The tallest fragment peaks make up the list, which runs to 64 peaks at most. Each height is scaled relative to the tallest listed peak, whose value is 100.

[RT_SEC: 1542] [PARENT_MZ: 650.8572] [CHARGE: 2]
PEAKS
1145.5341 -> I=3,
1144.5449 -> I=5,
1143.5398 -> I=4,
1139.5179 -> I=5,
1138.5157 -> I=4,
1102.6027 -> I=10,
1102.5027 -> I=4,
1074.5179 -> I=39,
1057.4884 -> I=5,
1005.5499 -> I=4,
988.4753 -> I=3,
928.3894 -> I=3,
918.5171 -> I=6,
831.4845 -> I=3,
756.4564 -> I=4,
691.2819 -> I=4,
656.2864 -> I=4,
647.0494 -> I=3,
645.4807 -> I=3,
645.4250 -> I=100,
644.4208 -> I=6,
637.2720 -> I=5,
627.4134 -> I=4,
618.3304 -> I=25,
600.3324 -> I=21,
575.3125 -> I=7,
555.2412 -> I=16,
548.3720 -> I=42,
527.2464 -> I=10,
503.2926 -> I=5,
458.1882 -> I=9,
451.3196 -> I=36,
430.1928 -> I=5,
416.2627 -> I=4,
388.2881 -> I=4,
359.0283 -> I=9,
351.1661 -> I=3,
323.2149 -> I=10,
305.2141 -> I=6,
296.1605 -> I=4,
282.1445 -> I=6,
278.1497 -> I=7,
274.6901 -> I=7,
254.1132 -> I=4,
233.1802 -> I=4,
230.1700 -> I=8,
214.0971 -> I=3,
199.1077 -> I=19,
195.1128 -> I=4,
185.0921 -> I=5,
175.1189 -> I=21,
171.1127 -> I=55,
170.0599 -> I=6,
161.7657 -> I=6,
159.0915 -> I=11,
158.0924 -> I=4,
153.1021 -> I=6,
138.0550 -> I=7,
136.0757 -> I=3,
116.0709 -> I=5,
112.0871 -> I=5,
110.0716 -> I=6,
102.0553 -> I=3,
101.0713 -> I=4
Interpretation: TPPSSGEPPK(+304.21)
Est. probability: 0.99
Formula: C51[13C]7H94N12[15N]2O19 | Calculated monoisotopic mass: 1299.6995 Da | Precursor error: +0.3 ppm | Matched intensity: 58% | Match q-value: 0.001 | Taxon: Homo sapiens
Peak annotations:
102.0553  Imm-E
171.1127  a2
185.0921  int(PS)
195.1128  int(PP)
199.1077  b2
278.1497  b3-H2O
282.1445  int(PPS)
296.1605  b3
305.2141  cleaved tag
451.3196  y1
458.1882  int(PSSGE)
527.2464  b6
548.3720  y2
555.2412  int(PPSSGE)
600.3324  y9++
627.4134  y3-H2O
645.4250  y3
656.2864  b7
756.4564  y4-H2O
831.4845  y5
918.5171  y6
1005.5499  y7
1102.6027  y8

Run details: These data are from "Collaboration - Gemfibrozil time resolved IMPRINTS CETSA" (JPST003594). Sample species: Homo sapiens. Sample conditions: strain: PC3; fraction: 17. Protease: trypsin. Which instrument and fragmentation? Q Exactive and HCD.